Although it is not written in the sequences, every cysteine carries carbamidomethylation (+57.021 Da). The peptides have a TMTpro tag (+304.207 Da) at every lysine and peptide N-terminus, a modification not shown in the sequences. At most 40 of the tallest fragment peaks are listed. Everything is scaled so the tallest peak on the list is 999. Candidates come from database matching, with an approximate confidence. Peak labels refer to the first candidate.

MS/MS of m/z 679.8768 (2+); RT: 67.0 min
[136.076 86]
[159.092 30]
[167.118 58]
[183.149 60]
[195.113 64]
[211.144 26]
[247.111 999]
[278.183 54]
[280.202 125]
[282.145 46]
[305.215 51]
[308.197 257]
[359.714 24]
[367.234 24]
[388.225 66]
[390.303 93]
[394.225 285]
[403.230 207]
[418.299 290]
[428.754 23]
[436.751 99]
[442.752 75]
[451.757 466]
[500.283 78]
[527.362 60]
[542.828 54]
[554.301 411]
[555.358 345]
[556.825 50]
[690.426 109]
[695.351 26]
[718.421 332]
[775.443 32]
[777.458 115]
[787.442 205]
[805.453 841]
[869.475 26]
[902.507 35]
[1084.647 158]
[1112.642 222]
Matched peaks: 136.076 is imm(Y), 167.118 is internal-PP-CO, 183.149 is internal-PL-CO, 195.113 is internal-PP, 211.144 is internal-PL, 247.111 is y2, 282.145 is internal-SPP, 305.215 is tag ion, 308.197 is internal-PPL, 390.303 is a1, 394.225 is b4-H2O 2+, 403.230 is b4 2+, 418.299 is b1, 442.752 is b5-H2O 2+, 451.757 is b5 2+, 500.283 is b6 2+, 527.362 is a2, 554.301 is y5, 555.358 is b2, 556.825 is b7 2+, 690.426 is a3, 718.421 is b3, 777.458 is a4, 787.442 is b4-H2O, 805.453 is b4, 902.507 is b5, 1084.647 is a7, 1112.642 is b7
Possible identities:
* IHYSPPLPM (prob. 0.99)
Calculated monoisotopic mass: 1357.7389 Da; Error: +0.1 ppm; Specificity: one end was not made by the enzyme; Order not fixed by the main ion series: P8-M9

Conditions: In terms of species, the sample is from Mus musculus. The sample: extract: streptavidin-enriched biotinylated proteins; fraction: fraction 7. Protease used: trypsin. The method of fragmentation was HCD.